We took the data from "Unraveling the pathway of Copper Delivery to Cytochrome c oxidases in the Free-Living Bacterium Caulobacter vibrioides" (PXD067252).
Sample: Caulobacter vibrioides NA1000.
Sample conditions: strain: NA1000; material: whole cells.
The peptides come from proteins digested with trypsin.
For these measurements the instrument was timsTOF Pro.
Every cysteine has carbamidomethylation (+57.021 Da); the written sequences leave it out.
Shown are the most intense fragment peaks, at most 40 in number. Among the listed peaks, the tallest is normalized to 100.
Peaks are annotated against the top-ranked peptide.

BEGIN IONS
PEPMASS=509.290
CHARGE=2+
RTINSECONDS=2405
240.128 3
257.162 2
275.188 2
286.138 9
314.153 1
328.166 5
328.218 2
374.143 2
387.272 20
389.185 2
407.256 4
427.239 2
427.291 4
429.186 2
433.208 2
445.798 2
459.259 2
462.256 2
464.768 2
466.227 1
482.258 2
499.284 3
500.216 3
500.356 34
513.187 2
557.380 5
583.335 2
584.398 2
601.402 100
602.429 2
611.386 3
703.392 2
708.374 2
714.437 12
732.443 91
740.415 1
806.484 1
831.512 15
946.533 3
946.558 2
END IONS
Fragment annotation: {"387.272": "y3 +LVR", "500.356": "y4 +L", "601.402": "y5 +T", "732.443": "y6 +M", "831.512": "y7 +V", "946.533": "y8 +D", "286.138": "b3 +ADV", "257.162": "y2-NH3", "714.437": "y6-H2O", "407.256": "y7-H2O++", "464.768": "y8-H2O++", "500.216": "b5-H2O", "427.291": "int TLLV", "459.259": "int MTLL"}
Best hit: ADVMTLLVR - 99%
Elemental formula: C44H80N12O13S
Calculated mass: 1016.5689 Da
Explained intensity: 84%
Cleavages seen: 6 of 8
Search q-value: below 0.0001
Species: Caulobacter vibrioides
Stretches of unproven order: L7-R9